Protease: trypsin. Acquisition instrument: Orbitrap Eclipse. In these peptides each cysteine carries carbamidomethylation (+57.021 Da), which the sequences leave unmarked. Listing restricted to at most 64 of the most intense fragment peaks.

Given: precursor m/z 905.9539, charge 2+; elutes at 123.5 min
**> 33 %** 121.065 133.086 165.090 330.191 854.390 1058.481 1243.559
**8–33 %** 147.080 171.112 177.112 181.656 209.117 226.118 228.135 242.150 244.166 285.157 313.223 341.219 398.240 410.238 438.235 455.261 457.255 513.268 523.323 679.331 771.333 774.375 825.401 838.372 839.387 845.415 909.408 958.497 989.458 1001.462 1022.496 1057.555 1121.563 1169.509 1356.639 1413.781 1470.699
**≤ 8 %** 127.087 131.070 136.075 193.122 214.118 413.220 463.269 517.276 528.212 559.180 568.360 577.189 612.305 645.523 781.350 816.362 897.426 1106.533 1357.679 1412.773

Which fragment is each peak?
244.17 [y2+ +PK], 398.24 [y4+ +GP], 513.27 [y5+ +D], 854.39 [y8+ +PDE], 1001.46 [y9+ +F], 1058.48 [y10+ +G], 1243.56 [y12+ +GQ], 1356.64 [y13+ +L], 171.11 [b2+ +IG], 242.15 [b3+ +A], 341.22 [b4+ +V], 455.26 [b5+ +N], 1470.70 [b15+], 1169.51 [y11-NH3+], 438.24 [b5-NH3+], 313.22 [a4+], 228.14 [int(GAV)], 285.16 [int(AVN)]

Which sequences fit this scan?
1) IGAVNLGQGFPDEDGPPK - 0.99

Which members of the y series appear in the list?
y2, y4, y5, y8, y9, y10, y12 and y13.

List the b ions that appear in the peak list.
b2, b3, b4, b5 and b15.

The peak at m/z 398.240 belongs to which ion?
Peak at m/z 398.240, assigned y4+: the last 4 residues (GPPK), charge 1+.

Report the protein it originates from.
Probable N-succinyldiaminopimelate aminotransferase DapC (dapC, P9WPZ5), residues 24 to 41.